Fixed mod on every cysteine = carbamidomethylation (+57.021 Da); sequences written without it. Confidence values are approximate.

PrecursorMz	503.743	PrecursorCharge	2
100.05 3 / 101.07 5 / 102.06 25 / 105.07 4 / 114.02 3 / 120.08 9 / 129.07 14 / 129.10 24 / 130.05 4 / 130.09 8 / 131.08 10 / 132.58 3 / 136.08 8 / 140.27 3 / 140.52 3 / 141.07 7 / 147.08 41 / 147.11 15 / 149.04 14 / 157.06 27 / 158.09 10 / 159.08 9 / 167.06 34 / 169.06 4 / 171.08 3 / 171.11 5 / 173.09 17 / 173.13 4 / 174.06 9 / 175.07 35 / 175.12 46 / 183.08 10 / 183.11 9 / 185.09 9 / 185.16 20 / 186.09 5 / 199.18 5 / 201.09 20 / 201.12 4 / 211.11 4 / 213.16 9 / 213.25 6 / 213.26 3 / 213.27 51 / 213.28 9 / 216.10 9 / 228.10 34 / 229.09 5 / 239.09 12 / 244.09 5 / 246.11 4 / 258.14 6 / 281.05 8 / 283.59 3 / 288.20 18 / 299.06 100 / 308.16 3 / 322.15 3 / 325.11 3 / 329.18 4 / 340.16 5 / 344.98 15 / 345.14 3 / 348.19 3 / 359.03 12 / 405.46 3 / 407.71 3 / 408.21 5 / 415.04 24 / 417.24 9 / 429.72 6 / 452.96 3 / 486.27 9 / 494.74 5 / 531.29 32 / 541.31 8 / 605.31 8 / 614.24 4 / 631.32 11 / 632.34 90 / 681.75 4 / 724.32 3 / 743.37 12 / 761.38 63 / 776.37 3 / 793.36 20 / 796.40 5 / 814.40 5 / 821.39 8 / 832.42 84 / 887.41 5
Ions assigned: 175.12: y1, 288.20: y2, 417.24: y3, 531.29: y4, 632.34: y5, 761.38: y6, 832.42: y7, 175.07: b2, 246.11: b3, 158.09: y1-NH3, 308.16: y5-NH3²⁺, 743.37: y6-H2O, 814.40: y7-H2O, 407.71: y7-H2O²⁺, 157.06: b2-H2O, 228.10: b3-H2O, 147.08: a2, 494.74: precursor-H2O²⁺, 131.08: int SA-CO, 141.07: int SA-H2O, 159.08: int SA, 173.09: int AE-CO, 183.08: int AE-H2O, 201.09: int AE, 216.10: int TN, 244.09: int NE, 345.14: int ETN, 102.06: imm E
Hits: {"SSAETNELR": "99%"}
Share of listed intensity explained: 51%
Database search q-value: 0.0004
Protein: NEDD4-binding protein 1 (N4BP1, O75113)
Taxon: Homo sapiens

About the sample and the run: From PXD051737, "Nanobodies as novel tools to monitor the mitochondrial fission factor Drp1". Source organism: Homo sapiens. Protein digestion was performed with trypsin. Run on Q Exactive HF. Note that fragments of known charge are reported as if singly charged.